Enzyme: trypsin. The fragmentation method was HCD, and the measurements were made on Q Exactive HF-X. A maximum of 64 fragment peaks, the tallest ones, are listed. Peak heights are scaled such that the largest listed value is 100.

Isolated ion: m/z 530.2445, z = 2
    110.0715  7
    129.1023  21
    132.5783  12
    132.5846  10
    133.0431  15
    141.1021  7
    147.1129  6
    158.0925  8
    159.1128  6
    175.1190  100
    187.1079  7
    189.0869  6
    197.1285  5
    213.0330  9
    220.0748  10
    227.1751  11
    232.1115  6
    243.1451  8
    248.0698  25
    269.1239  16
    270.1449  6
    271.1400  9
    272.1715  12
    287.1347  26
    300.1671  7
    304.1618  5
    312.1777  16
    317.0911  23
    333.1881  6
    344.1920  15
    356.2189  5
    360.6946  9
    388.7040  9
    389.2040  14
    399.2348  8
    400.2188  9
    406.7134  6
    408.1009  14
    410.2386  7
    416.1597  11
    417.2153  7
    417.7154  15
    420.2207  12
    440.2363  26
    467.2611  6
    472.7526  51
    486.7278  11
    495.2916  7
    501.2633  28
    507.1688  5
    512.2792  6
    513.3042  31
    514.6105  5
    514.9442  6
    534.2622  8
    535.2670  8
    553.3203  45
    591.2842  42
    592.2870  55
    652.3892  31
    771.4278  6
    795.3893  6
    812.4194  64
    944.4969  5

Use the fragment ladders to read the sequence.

From precursor m/z 530.2445 and charge 2+, the neutral mass comes to 1058.474 Da.

y series, C-terminal end first, starting from the mass of water plus a proton (19.018):
y1 175.1190: +156.1012 = R
y2 312.1777: +137.0587 = H
y3 440.2363: +128.0586 = Q
y4 553.3203: +113.0840 = L/I
y5 652.3892: +99.0689 = V
y6 812.4194: +160.0302 = C(+57.02)
Intact peptide (MH+) less the final y ion: 247.06 = maybe C(+57.02) + S; order not shown

b series, read from the N-terminus, starting from a proton (1.007):
b2 248.0698: +247.0625 = maybe C(+57.02) + S; order not shown
b3 408.1009: +160.0311 = C(+57.02)
b4 507.1688: +99.0679 = V

What the steps support is <247.0625>C[Carbamidomethyl]VLQHR; they leave the rest open. Any L could be I.

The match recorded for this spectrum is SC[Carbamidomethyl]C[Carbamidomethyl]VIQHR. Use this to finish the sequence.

247.0625 = SC[Carbamidomethyl] (calculated 247.063)
The peptide's calculated mass is 1058.475 Da.

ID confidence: 99%
Peaks accounted for:
175.1190,y1
312.1777,y2
440.2363,y3
553.3203,y4
652.3892,y5
812.4194,y6
406.7134,y6++
486.7278,y7++
248.0698,b2
408.1009,b3
507.1688,b4
158.0925,y1-NH3
795.3893,y6-NH3
220.0748,a2
110.0715,immonium H
133.0431,immonium C(cam)